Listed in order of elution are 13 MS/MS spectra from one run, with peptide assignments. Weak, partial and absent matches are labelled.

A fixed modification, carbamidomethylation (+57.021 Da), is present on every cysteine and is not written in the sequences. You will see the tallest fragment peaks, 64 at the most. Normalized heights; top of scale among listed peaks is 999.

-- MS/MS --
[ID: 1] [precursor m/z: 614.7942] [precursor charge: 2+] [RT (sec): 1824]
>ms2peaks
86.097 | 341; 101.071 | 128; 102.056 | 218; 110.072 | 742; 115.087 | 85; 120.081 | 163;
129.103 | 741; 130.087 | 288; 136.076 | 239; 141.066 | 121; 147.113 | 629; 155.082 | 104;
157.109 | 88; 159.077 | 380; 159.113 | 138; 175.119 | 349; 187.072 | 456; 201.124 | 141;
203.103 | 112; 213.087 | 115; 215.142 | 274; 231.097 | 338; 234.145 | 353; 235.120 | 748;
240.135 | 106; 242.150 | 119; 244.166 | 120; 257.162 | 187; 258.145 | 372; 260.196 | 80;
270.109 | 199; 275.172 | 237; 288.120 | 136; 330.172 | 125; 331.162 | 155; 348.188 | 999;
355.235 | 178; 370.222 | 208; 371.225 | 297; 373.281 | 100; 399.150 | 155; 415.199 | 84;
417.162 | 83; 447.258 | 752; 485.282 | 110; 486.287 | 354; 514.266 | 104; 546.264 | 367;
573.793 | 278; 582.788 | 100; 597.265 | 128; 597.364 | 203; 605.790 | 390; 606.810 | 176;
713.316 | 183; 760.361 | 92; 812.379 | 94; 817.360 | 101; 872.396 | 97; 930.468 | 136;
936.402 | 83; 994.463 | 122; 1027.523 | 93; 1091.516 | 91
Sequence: HPGIM[Oxidation]VGMDQK - moderate / HPGIMVGM[Oxidation]DQK - very weak
Same sequence; the site is what is uncertain.
Annotated peaks (best match):
immonium L/I: 86.097
immonium Q: 101.071
immonium H: 110.072
y1-H2O: 129.103
y1-NH3: 130.087
y1: 147.113
b2: 235.120
y2-H2O: 257.162
y2-NH3: 258.145
y2: 275.172
PGIM[Oxidation] internal: 415.199
y10-CH4SO 2+: 514.266
y10 2+: 546.264
parent-H2O 2+: 605.790
y7-CH4SO: 760.361
y9-CH4SO: 930.468
b9-H2O: 936.402
y9: 994.463
y10-CH4SO: 1027.523
y10: 1091.516

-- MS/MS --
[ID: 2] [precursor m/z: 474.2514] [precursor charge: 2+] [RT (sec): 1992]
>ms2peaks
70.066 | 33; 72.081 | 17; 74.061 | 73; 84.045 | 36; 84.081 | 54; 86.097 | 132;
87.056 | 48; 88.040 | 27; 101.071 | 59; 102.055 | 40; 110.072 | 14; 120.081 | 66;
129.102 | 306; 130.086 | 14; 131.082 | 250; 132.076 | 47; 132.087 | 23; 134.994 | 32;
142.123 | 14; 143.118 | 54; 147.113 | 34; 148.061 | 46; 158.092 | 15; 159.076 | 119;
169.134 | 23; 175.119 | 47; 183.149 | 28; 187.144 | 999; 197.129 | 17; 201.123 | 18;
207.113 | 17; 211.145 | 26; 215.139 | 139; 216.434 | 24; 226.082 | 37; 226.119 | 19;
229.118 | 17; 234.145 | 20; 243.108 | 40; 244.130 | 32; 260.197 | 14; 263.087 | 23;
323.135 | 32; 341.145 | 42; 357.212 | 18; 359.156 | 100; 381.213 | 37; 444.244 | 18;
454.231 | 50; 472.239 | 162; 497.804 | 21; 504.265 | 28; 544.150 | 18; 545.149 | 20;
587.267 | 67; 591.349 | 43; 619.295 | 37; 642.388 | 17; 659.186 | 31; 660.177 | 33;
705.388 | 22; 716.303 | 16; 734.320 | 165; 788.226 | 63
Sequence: NQNPIFSK - strong
Mods: none; Precursor mass error: +1.1 ppm; Intensity explained: 24%; Order taken from the database: N1-Q2, P4-I5
Annotated peaks:
immonium P: 70.066
immonium Q-NH3: 84.045
immonium K-NH3: 84.081
immonium L/I: 86.097
a1: 87.056
immonium Q: 101.071
immonium F: 120.081
y1-H2O: 129.102
y1-NH3: 130.086
y1: 147.113
b2-NH3: 226.082
y2: 234.145
b2: 243.108
y3: 381.213
y5: 591.349
y6: 705.388

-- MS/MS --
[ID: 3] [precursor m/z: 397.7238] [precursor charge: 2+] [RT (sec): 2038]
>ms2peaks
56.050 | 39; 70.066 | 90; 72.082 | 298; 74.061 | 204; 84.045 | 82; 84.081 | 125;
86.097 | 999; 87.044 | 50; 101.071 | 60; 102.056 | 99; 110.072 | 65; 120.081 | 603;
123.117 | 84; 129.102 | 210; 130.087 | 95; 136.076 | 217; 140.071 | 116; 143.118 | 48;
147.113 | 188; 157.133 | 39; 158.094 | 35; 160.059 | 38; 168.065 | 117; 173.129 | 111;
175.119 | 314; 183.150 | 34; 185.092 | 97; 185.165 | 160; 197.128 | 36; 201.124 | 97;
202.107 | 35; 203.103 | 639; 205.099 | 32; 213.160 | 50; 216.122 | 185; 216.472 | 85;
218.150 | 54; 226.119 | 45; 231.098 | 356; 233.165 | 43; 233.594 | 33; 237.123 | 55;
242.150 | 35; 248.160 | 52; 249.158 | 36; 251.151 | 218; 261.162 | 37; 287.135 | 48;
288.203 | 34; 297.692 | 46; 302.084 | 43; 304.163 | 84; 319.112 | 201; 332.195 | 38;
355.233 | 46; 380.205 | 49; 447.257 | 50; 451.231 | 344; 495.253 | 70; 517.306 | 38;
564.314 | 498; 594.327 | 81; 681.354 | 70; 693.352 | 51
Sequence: ISVNYAK - very strong
Mods: none; Precursor mass error: -0.4 ppm; Intensity explained: 31%; Order taken from the database: N4-Y5
Annotated peaks:
immonium V: 72.082
immonium K-NH3: 84.081
immonium L/I: 86.097
y1-H2O: 129.102
y1-NH3: 130.087
immonium Y: 136.076
y1: 147.113
a2: 173.129
b2: 201.124
y2: 218.150
y4: 495.253
y5: 594.327
y6: 681.354

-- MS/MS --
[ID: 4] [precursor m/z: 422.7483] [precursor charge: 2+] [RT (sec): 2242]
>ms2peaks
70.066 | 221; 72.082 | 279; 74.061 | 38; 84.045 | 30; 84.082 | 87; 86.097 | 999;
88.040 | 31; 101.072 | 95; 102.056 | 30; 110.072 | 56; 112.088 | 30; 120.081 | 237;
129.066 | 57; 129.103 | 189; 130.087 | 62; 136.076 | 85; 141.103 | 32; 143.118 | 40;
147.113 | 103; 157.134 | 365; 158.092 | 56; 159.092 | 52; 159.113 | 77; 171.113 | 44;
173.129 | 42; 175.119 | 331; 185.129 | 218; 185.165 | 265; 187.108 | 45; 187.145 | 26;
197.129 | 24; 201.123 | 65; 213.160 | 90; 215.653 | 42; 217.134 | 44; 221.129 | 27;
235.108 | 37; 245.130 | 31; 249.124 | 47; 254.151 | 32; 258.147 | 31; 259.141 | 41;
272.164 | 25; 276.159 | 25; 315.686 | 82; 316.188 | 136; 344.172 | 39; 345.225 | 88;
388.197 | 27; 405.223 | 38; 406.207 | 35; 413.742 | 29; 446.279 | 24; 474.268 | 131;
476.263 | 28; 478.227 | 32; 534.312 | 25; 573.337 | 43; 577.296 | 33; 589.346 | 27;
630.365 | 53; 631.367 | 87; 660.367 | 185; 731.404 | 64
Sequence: LASVEGLR - very strong
Mods: none; Precursor mass error: +0.7 ppm; Intensity explained: 53%; Order taken from the database: G6-L7
Annotated peaks:
immonium V: 72.082
immonium E-H2O: 84.045
immonium L/I: 86.097
immonium E: 102.056
immonium R-NH3: 112.088
GL-CO internal: 143.118
a2: 157.134
y1-NH3: 158.092
SV-CO internal: 159.113
GL internal: 171.113
y1: 175.119
b2: 185.129
SV internal: 187.108
b3-H2O: 254.151
ASV internal: 258.147
b3: 272.164
y3: 345.225
parent-H2O 2+: 413.742
y4: 474.268
y5: 573.337
y6: 660.367
y7: 731.404

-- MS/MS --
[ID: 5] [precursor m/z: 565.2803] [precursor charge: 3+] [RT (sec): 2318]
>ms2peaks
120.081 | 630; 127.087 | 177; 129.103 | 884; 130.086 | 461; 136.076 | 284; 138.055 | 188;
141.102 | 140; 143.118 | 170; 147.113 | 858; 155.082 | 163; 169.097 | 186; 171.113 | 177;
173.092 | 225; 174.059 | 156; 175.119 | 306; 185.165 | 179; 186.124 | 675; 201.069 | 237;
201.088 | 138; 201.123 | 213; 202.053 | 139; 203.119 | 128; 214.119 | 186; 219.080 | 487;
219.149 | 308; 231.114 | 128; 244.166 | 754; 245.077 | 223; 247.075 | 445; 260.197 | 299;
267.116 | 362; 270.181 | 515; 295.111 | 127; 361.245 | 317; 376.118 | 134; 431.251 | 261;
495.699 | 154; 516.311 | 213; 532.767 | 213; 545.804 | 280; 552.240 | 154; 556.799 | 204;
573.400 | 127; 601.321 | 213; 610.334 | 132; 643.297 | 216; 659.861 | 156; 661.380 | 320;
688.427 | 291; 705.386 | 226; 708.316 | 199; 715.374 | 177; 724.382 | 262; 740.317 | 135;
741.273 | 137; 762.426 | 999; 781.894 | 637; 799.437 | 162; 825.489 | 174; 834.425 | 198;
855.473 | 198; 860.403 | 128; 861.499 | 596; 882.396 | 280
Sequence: MDEVEHQHDLVTLK - very strong
Mods: none; Precursor mass error: +2.9 ppm; Intensity explained: 34%; Order taken from the database: V4-E5, H6-Q7, L10-V11
Annotated peaks:
y1-H2O: 129.103
y1-NH3: 130.086
y1: 147.113
a2: 219.080
b2: 247.075
y2: 260.197
y3: 361.245
b3: 376.118
y9 2+: 545.804
y5: 573.400
y10-H2O 2+: 601.321
y11 2+: 659.861
y6: 688.427
y12-H2O 2+: 715.374
y12 2+: 724.382
y13 2+: 781.894
y7: 825.489

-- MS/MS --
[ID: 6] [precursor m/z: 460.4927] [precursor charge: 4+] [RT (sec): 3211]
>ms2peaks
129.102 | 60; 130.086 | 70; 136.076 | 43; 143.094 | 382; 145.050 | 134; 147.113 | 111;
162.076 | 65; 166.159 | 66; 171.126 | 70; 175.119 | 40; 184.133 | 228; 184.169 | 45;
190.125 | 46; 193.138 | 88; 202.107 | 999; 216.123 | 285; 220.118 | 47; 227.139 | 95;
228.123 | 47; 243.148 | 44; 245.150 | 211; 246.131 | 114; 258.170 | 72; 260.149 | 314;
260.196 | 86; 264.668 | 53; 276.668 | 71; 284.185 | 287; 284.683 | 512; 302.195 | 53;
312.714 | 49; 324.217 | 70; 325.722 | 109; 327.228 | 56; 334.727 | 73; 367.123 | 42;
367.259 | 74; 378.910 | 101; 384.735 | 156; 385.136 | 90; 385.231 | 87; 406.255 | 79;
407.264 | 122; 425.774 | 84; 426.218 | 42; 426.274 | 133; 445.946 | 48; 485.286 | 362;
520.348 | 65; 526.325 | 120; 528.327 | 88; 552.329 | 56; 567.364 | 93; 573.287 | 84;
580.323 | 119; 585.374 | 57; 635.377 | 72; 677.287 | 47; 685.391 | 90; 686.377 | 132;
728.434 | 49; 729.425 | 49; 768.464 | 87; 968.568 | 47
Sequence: IRYFVTNCVLFHNR - strong
Mods: only the fixed ones; Precursor mass error: +0.4 ppm; Intensity explained: 7%; Order taken from the database: I1-F4, V5-V9, H12-N13
Annotated peaks:
immonium Y: 136.076
y1: 175.119
y3: 426.218
a4: 552.329
y4: 573.287
b4: 580.323
y5: 686.377

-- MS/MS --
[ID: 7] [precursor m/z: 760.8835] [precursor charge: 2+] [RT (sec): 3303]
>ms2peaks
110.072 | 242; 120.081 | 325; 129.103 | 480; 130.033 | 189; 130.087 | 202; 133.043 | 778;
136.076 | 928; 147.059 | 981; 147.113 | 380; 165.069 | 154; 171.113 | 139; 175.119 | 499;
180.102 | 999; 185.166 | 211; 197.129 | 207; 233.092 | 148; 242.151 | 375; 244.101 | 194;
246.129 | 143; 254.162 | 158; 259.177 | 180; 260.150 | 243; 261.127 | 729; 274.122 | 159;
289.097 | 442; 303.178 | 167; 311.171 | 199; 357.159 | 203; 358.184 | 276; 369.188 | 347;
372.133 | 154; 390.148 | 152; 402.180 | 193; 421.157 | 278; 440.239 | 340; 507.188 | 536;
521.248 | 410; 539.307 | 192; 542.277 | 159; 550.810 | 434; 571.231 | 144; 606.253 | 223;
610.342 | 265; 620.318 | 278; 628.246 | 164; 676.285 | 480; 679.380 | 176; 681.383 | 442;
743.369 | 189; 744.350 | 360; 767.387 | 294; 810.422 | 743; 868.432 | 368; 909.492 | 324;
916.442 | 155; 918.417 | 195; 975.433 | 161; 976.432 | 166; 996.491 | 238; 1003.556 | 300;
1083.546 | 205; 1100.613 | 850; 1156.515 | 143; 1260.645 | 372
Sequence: IM[Oxidation]CPPNIYGNVVK - strong
Mods: oxidation on M2; Precursor mass error: -0.2 ppm; Intensity explained: 30%; Order taken from the database: I1-M2, P5-I7, Y8-V12
Annotated peaks:
y1-H2O: 129.103
y1-NH3: 130.087
immonium C(cam): 133.043
immonium Y: 136.076
y1: 147.113
b2-CH4SO: 197.129
b2: 261.127
b3-CH4SO: 357.159
b3: 421.157
y10 2+: 550.810
y6: 679.380
y9: 1003.556
y10: 1100.613
y11: 1260.645

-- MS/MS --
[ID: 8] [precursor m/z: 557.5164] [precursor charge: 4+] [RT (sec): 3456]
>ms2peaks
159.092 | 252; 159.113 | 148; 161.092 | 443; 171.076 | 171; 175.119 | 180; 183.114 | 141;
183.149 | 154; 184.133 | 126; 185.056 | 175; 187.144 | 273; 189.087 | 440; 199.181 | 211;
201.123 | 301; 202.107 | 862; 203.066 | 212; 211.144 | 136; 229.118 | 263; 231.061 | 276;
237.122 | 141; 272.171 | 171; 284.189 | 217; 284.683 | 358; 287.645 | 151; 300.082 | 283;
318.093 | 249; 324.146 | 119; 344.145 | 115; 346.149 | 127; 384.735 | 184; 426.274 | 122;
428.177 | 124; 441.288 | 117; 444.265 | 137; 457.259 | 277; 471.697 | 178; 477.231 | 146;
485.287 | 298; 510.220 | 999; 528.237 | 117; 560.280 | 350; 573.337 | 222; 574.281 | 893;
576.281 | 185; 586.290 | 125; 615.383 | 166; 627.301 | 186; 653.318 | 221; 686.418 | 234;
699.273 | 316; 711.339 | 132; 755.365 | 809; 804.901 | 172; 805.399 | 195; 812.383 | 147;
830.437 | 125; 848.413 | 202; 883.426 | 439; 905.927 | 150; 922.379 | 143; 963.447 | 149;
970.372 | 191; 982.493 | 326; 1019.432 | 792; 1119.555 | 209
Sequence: STLDDSVGFWHVATHPSQDK - very strong
Mods: none; Precursor mass error: +1.0 ppm; Intensity explained: 42%; Order taken from the database: S1-T2, G8-F9, S17-K20
Annotated peaks:
immonium W: 159.092
a2: 161.092
b2-H2O: 171.076
b2: 189.087
y5 2+: 287.645
DDS-H2O internal: 300.082
DDS internal: 318.093
LDD internal: 344.145
PSQD internal: 428.177
y4: 477.231
GFWH internal: 528.237
y10 2+: 560.280
y5: 574.281
y11 2+: 653.318
y6: 711.339
y13 2+: 755.365
y14 2+: 804.901
y14 2+ 13C: 805.399
y7: 812.383
y15 2+: 848.413
y8: 883.426
y16 2+: 905.927
y17 2+: 963.447
y9: 982.493
y10: 1119.555

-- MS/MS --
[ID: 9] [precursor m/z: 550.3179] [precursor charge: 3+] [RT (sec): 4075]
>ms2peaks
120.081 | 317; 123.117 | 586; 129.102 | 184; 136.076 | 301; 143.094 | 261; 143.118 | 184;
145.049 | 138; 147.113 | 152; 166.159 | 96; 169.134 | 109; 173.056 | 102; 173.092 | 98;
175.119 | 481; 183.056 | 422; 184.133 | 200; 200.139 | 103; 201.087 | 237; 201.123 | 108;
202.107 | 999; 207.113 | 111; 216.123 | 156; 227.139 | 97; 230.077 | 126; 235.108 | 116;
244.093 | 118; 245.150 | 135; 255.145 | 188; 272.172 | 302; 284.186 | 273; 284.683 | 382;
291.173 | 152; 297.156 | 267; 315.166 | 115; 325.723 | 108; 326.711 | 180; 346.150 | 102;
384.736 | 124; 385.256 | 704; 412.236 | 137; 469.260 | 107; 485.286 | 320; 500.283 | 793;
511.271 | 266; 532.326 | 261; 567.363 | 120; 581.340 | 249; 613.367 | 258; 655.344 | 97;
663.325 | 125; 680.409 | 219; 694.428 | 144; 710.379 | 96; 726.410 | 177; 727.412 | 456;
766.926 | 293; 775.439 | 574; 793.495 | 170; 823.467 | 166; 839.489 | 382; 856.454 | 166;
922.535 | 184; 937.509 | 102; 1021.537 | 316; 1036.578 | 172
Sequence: VPVREVLENLDLPR - very strong
Mods: none; Precursor mass error: +0.6 ppm; Intensity explained: 38%; Order taken from the database: P2-E5
Annotated peaks:
a2: 169.134
y1: 175.119
y2-NH3: 255.145
y2: 272.172
b5 2+: 291.173
y3: 385.256
y4: 500.283
b5: 581.340
y5: 613.367
b6: 680.409
PVREVL internal: 694.428
y6-NH3: 710.379
y6: 727.412
y13-NH3 2+: 766.926
y13 2+: 775.439
b7: 793.495
y7: 856.454
b8: 922.535
b9: 1036.578

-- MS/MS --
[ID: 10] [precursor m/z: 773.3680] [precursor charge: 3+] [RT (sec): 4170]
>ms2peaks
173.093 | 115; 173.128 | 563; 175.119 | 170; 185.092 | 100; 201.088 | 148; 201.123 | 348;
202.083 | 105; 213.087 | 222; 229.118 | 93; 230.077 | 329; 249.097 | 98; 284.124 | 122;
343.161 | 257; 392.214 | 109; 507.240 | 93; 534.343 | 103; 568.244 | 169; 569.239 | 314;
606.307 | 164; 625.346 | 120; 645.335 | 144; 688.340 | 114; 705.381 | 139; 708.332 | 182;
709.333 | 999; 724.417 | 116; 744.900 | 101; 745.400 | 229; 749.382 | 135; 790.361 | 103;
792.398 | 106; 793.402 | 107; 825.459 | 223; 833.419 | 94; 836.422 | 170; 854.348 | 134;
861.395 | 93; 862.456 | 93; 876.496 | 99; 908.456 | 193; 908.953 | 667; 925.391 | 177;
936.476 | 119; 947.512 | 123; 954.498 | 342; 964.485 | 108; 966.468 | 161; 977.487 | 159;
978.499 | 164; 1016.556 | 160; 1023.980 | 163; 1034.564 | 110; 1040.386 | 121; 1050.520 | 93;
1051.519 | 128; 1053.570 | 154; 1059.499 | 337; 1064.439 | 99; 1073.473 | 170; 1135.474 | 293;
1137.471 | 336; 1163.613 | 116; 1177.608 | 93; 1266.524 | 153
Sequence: NDLAVIHLASFPDASEM[Oxidation]TQDK - strong
Mods: oxidation on M17; Precursor mass error: -3.2 ppm; Intensity explained: 25%; Order taken from the database: N1-D2, A4-L8, A9-S10, P12-D13, S15-K21
Annotated peaks:
a2: 202.083
b2: 230.077
PDA internal: 284.124
b3: 343.161
y10 2+: 569.239
b7-H2O: 745.400
y7-CH4SO: 790.361
y7: 854.348
y8-CH4SO: 861.395
b8: 876.496
y8: 925.391
b10-H2O: 1016.556
b10: 1034.564
y10-CH4SO: 1073.473
y10: 1137.471
b11-H2O: 1163.613
y11-H2O: 1266.524

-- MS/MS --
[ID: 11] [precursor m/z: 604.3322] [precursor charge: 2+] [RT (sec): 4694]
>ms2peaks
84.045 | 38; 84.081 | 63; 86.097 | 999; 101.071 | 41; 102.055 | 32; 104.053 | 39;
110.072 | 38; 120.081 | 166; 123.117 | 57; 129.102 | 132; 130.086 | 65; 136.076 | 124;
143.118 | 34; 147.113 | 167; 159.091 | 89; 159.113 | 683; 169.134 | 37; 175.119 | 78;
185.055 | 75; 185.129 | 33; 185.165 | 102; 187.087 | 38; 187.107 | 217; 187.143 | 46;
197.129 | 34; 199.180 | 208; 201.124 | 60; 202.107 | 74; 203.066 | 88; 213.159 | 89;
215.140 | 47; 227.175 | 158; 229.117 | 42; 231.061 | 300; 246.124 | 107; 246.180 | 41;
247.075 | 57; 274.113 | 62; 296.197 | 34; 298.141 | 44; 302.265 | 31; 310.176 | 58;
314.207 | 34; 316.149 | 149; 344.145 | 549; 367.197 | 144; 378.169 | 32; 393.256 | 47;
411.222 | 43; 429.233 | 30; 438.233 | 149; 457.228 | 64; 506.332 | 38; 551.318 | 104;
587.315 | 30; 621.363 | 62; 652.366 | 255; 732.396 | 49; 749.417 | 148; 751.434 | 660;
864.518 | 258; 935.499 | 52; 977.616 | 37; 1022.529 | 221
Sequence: DDLIVTLAGYK - very strong
Mods: none; Precursor mass error: +0.2 ppm; Intensity explained: 65%; Order taken from the database: none
Annotated peaks:
immonium K-NH3: 84.081
immonium L/I: 86.097
y1-H2O: 129.102
y1-NH3: 130.086
immonium Y: 136.076
y1: 147.113
LA internal: 185.129
IV-CO internal: 185.165
TL-CO internal: 187.143
TL-H2O internal: 197.129
LI-CO internal: 199.180
VT internal: 201.124
a2: 203.066
IV internal: 213.159
TL internal: 215.140
LI internal: 227.175
DL internal: 229.117
b2: 231.061
IVT-H2O internal: 296.197
y2: 310.176
IVT internal: 314.207
a3: 316.149
b3: 344.145
y3: 367.197
a4: 429.233
y4: 438.233
b4: 457.228
y5: 551.318
y6: 652.366
y7: 751.434
y8: 864.518
Probably mixed in: SVSWQDLFVK/2 at m/z 604.82, with b2 187.107, y2 246.180, y4 506.332, y5 621.363, y6 749.417, y7 935.499, y8 1022.529

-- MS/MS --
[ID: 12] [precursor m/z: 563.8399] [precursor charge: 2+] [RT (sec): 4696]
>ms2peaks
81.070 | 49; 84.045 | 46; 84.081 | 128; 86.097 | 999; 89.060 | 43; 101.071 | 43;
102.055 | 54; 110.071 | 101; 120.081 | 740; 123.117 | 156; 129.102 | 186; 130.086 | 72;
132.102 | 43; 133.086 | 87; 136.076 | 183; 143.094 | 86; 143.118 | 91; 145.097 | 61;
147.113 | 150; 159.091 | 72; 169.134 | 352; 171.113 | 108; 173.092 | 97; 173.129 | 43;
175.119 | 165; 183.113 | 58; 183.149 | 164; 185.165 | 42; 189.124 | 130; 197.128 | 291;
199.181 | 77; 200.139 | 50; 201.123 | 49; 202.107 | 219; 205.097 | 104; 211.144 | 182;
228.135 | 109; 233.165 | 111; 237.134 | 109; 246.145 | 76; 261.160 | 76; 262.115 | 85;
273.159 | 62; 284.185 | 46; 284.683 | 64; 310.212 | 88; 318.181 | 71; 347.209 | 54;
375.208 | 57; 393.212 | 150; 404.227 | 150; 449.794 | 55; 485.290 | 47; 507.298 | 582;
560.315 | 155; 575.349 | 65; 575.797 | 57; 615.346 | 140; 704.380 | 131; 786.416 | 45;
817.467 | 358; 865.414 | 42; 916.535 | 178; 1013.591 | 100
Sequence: IPVLESLLDK - very strong
Mods: none; Precursor mass error: +0.6 ppm; Intensity explained: 39%; Order taken from the database: E5-D9
Annotated peaks:
immonium E-H2O: 84.045
immonium K-NH3: 84.081
immonium L/I: 86.097
immonium E: 102.055
y1-H2O: 129.102
y1-NH3: 130.086
y1: 147.113
a2: 183.149
b2: 211.144
b3: 310.212
y9 2+: 507.298
y6: 704.380
y7: 817.467
y8: 916.535
y9: 1013.591

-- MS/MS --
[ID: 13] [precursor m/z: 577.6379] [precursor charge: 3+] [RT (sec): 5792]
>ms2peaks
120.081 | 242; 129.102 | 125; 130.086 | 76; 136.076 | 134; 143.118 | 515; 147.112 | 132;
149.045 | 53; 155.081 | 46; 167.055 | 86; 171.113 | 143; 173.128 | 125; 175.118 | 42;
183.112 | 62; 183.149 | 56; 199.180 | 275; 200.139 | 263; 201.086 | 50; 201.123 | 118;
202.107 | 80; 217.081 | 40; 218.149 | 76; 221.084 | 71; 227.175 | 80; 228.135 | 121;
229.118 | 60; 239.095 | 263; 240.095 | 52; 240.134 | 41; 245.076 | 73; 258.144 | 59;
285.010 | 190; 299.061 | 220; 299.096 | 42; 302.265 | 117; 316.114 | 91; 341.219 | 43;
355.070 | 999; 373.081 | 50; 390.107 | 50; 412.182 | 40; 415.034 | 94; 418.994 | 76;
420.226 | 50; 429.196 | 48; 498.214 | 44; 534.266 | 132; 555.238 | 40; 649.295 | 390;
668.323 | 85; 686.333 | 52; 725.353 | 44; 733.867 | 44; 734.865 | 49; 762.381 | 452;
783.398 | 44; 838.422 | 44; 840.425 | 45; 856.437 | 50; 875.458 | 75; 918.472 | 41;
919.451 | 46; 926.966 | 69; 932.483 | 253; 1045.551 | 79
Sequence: GLSLDEALGIIDNCIK - very strong
Mods: only the fixed ones; Precursor mass error: -0.1 ppm; Intensity explained: 37%; Order taken from the database: G1-L2, L4-A7, C14-I15
Annotated peaks:
y1-H2O: 129.102
y1-NH3: 130.086
a2: 143.118
y1: 147.112
b2: 171.113
b3-H2O: 240.134
b3: 258.144
DEA internal: 316.114
DNC internal: 390.107
y3: 420.226
LDEA internal: 429.196
y4: 534.266
y5: 649.295
b7-H2O: 668.323
b7: 686.333
y6: 762.381
b9-H2O: 838.422
b9: 856.437
y7: 875.458
y8: 932.483

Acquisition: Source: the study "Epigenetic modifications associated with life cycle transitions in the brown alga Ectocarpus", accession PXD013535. Organism(s): Ectocarpus siliculosus. Digestion: trypsin. Instrument used: Q Exactive HF-X. Fragmentation used: HCD.